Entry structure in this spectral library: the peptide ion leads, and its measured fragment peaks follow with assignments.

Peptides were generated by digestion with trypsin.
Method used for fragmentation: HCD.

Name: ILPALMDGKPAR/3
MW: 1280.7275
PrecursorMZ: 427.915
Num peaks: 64
110.0715 999
112.0875 64 imm(R-NH3)
120.0811 133
123.0556 89
129.1026 498
130.0869 93
136.0759 126
141.1026 449 int(PA-CO)
147.1132 115
157.1338 143 int(AL-CO)
158.0930 70 y1-NH3
159.0772 68
159.1131 207
169.0976 778 int(PA)
169.1339 74
172.1084 60 y3(2+)
175.1195 420 y1
185.1286 98 int(AL)
186.1236 123 int(GK)
187.1090 59
197.1295 51
199.1810 660 a2
217.1379 72
227.1760 138 b2
229.1306 69 y2-NH3
244.1670 65
246.1572 114 y2
264.6677 79 y5(2+)
282.1819 339 int(LPA)
295.1650 78
312.6843 70
322.1813 49 y6(2+)
326.1802 60 y3-NH3
343.2097 561 y3
352.5282 73 y10(3+)
357.1928 49
359.2413 220
362.6477 64
383.1875 102
387.6992 129 y7(2+)
397.1862 52
405.7004 58
421.5528 55
444.2422 163 y8(2+)
455.2672 74
461.2183 60
470.2754 127 b9(2+)
471.2959 48
479.7622 146 y9(2+)
487.3008 307
514.2649 65
528.3327 478 y5
528.7928 95
556.3100 57
599.2828 141
628.3100 88
643.3525 428 y6
656.3054 428
669.3939 50
756.3657 58
765.3781 51
774.3952 506 y7
887.4781 323 y8
958.5167 231 y9
Reliability: secure, 99%